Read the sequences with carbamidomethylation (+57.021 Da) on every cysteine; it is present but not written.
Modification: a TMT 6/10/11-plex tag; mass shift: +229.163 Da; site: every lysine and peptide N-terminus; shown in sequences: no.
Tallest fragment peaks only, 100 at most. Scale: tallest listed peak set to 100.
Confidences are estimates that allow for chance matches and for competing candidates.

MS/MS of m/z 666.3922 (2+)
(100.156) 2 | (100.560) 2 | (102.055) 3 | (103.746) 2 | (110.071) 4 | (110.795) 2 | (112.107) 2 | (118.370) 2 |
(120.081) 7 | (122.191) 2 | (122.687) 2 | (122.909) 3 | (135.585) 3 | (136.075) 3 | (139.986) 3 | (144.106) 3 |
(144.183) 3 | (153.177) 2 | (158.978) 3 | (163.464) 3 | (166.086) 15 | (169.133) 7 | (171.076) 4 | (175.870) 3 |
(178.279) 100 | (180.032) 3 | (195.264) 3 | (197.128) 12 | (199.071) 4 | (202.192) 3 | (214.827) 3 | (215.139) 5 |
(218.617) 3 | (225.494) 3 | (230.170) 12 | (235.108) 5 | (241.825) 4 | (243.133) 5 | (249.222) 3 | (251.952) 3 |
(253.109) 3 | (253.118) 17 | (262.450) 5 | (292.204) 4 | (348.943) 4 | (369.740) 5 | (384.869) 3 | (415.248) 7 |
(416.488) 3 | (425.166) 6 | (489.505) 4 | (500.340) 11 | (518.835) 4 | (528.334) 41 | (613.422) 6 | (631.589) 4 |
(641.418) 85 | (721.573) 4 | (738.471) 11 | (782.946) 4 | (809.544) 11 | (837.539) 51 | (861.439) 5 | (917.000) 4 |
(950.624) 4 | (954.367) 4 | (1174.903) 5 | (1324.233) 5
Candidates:
1. QGLLPVLESF (99%)
Modifications: only the fixed ones
Molecular formula: C60[13C]4H103N12[15N]O17
Monoisotopic mass: 1330.7699 Da
Precursor error: -0.1 ppm
Intensity explained: 55%
Bonds covered: 8 of 9
From protein: Apolipoprotein A-I (APOA1, P02648)
Location: 239-248
Cleavage: one end was not made by the enzyme
Stretches of unproven order: Q1-G2
Peaks accounted for: [(166.086, "y1"), (253.118, "y2"), (415.248, "b2"), (528.334, "b3"), (641.418, "b4"), (738.471, "b5"), (837.539, "b6"), (950.624, "b7"), (235.108, "y2-H2O"), (500.340, "a3"), (613.422, "a4"), (809.544, "a6"), (169.133, "int. PV-CO"), (197.128, "int. PV"), (215.139, "int. LE-CO"), (243.133, "int. LE"), (102.055, "Imm-E"), (120.081, "Imm-F"), (230.170, "intact tag")]

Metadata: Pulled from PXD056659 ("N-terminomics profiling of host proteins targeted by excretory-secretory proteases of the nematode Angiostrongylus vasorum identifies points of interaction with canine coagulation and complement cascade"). The study covers Canis lupus familiaris and Angiostrongylus vasorum. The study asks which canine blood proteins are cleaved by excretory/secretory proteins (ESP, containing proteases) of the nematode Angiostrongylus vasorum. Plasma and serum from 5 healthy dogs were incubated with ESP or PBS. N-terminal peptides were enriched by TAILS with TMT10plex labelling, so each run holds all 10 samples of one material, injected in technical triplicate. Sample details: material: serum; health: healthy; tmt channels: Angiostrongylus vasorum ESP-treated and PBS control, 5 dogs each; extract: post-polymer N-terminal peptides (TAILS). Proteolysis was carried out with trypsin. Note that the data were acquired on Orbitrap Fusion Lumos with HCD fragmentation.